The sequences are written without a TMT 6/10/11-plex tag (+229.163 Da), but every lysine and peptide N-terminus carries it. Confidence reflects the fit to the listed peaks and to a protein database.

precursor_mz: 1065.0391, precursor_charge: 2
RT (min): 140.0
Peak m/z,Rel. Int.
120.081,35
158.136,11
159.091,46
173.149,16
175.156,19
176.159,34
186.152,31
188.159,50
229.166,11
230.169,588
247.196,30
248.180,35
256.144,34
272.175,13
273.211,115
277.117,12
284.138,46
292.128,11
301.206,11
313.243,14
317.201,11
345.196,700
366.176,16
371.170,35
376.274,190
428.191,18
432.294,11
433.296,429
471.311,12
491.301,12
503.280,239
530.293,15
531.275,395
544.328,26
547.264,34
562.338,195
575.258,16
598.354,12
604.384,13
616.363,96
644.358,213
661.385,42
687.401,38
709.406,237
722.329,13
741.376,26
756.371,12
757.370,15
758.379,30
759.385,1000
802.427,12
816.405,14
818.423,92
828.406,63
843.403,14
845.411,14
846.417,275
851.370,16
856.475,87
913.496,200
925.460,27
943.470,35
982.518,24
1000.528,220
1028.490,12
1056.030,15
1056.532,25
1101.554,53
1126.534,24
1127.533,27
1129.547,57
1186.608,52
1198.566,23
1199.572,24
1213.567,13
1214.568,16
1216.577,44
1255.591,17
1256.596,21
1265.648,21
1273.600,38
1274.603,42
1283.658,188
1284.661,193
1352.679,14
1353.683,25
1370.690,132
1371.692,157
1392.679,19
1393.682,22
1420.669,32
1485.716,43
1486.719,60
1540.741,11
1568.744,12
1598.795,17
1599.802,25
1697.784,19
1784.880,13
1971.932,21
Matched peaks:
y1 +K 376.274
y2 +G 433.296
y3 +E 562.338
y4 +F 709.406
y5 +F 856.475
y6 +G 913.496
y7 +S 1000.528
y8 +W 1186.608
y9 +P 1283.658
y10 +S 1370.690
y11 +D 1485.716
y12 +L 1598.795
y13 +W 1784.880
b1 +D 345.196
b2 +W 531.275
b3 +L 644.358
b4 +D 759.385
b5 +S 846.417
b6 +P 943.470
b7 +W 1129.547
b8 +S 1216.577
b9 +G 1273.600
b10 +F 1420.669
y3-H2O 544.328
y7-H2O 982.518
y9-H2O 1265.648
y10-H2O 1352.679
b4-H2O 741.376
b5-H2O 828.406
b6-H2O 925.460
b8-H2O 1198.566
b9-H2O 1255.591
a1 317.201
a2 503.280
a3 616.363
a5 818.423
a7 1101.554
a10 1392.679
prec-H2O²⁺ 1056.030
prec-NH3²⁺ 1056.532
PW-CO internal 256.144
FE internal 277.117
PW internal 284.138
SGF internal 292.128
SPW internal 371.170
PWSG internal 428.191
PWSGF internal 575.258
PWSGFF internal 722.329
immonium F 120.081
immonium W 159.091
whole tag 230.169
b8-H2O isotope 1199.572
b9-H2O isotope 1256.596
b9 isotope 1274.603
y9 isotope 1284.661
y10 isotope 1371.692
a10 isotope 1393.682
y11 isotope 1486.719
y12 isotope 1599.802
Best match: DWLDSPWSGFFEGK - 99%
Elemental formula: C96[13C]8H143N19[15N]2O27 | Intensity explained: 89% | Source protein: 2-oxoglutarate dehydrogenase, mitochondrial (Ogdh1, A8JNU6) | Taxon: Drosophila melanogaster | Precursor neutral mass: 2128.064 Da | Stretches of unproven order: none

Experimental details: The sample was prepared from Drosophila melanogaster. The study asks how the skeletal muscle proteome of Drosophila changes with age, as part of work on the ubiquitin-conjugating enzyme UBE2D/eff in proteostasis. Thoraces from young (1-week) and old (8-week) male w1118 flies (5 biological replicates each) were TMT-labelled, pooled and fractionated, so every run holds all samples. Conditions of this sample: run type: fraction series; strain: w1118; material: thorax (skeletal muscle), male; mixed conditions: age 1 week and 8 weeks; fraction: 3. Proteins were proteolysed with trypsin. Recorded with HCD fragmentation (instrument: Orbitrap Fusion).